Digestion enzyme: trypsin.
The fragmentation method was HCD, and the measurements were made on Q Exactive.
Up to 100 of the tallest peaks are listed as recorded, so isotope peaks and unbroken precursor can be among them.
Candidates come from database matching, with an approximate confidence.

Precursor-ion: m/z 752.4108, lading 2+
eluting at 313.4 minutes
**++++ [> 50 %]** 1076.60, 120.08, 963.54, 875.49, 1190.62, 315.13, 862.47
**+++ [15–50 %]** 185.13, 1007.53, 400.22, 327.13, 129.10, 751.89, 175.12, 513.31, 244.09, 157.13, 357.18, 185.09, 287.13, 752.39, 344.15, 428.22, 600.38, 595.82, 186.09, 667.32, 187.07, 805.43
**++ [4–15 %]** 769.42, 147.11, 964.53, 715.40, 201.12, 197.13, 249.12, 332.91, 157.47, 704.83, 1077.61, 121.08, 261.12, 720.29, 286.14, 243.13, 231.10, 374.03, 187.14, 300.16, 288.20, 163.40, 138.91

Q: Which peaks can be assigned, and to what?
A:
120.08 → imm(F)
121.08 → imm(F) isotope
175.12 → y1
186.09 → b3
244.09 → GGE internal
287.13 → a4
288.20 → y2
300.16 → GEI internal
315.13 → b4
357.18 → DQL internal
400.22 → a5
428.22 → b5
600.38 → y5
715.40 → y6
862.47 → y7
963.54 → y8
964.53 → y8 isotope
1076.60 → y9
1077.61 → y9 isotope

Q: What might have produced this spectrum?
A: AGGEILTFDQLALR 99%

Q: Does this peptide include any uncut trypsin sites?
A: None were missed.